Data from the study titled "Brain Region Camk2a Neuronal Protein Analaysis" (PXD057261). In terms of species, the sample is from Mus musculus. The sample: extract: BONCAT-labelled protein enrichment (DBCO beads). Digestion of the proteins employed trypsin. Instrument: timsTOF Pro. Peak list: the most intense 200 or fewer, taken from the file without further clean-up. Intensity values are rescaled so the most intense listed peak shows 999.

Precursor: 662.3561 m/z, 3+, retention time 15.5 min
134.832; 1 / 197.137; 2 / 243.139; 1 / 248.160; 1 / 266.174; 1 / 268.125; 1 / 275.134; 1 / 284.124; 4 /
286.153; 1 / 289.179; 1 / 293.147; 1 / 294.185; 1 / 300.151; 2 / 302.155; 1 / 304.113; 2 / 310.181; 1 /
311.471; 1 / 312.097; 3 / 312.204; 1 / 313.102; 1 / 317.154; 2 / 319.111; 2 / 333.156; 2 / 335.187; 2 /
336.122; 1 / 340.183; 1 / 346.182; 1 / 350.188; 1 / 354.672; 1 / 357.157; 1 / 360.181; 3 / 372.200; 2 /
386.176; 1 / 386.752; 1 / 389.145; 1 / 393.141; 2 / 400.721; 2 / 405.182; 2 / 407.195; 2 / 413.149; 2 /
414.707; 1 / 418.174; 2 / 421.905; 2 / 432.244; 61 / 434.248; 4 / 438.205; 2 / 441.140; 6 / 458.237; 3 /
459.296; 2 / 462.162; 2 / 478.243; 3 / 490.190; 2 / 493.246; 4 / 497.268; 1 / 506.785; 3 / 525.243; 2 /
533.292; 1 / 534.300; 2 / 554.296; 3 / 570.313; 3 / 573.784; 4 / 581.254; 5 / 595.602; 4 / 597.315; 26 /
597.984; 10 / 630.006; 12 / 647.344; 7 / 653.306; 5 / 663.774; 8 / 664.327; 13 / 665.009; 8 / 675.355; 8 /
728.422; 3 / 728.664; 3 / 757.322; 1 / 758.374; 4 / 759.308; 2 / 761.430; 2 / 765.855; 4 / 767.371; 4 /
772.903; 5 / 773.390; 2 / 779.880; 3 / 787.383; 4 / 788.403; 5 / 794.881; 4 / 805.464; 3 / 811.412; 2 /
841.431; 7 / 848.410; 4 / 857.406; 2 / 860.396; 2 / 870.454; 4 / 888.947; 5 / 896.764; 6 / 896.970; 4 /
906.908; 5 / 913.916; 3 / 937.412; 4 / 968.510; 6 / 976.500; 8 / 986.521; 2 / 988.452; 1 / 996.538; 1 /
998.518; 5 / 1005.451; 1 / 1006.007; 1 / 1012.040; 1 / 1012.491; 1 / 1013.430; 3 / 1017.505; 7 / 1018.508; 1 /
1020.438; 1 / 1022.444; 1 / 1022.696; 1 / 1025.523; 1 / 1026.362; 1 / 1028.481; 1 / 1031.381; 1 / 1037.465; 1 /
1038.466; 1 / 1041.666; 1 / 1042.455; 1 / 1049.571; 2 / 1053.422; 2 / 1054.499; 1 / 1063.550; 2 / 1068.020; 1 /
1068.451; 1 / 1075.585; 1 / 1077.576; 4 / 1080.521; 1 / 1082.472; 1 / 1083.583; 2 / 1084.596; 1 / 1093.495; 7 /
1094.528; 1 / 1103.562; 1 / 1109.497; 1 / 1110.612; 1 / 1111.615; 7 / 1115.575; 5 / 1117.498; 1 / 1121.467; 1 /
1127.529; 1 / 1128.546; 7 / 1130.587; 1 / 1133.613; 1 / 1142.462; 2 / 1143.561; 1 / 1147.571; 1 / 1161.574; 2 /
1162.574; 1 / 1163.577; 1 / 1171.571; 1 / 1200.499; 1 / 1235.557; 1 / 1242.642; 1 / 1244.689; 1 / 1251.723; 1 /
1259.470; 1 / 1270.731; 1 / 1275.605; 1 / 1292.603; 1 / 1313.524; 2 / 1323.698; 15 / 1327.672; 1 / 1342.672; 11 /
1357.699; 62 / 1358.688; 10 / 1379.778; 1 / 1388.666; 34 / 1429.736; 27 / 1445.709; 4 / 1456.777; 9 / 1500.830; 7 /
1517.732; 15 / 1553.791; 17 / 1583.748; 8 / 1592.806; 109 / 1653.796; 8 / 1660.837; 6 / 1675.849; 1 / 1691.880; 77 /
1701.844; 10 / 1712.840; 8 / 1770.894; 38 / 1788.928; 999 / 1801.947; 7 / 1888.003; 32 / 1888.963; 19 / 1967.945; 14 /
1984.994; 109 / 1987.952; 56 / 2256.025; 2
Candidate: PVPVYC(cam)RPLVEKDPSTK
Confidence: 90%
Modifications: carbamidomethylation on C6
Calculated monoisotopic mass: 1984.0452 Da
Mass error: +0.6 ppm
Intensity explained: 63%
Cleavages seen: 9 of 16
Protein: C-Jun-amino-terminal kinase-interacting protein 3 (Mapk8ip3, Q9ESN9)
Protein's organism: Mus musculus
Neutral mass: 1984.046 Da
Termini: one end was not made by the enzyme
Annotated peaks: 248.160 = y2+; 294.185 = b3+; 335.187 = y3+; 432.244 = y4+; 630.006 = y16+++; 647.344 = b11-NH3++; 675.355 = y6+; 787.383 = y7-NH3+; 788.403 = y13-NH3++; 1251.723 = y11-H2O+; 1429.736 = y12+; 1553.791 = b13+; 1592.806 = y13+; 1691.880 = y14+; 1770.894 = y15-H2O+; 1788.928 = y15+; 1888.003 = y16+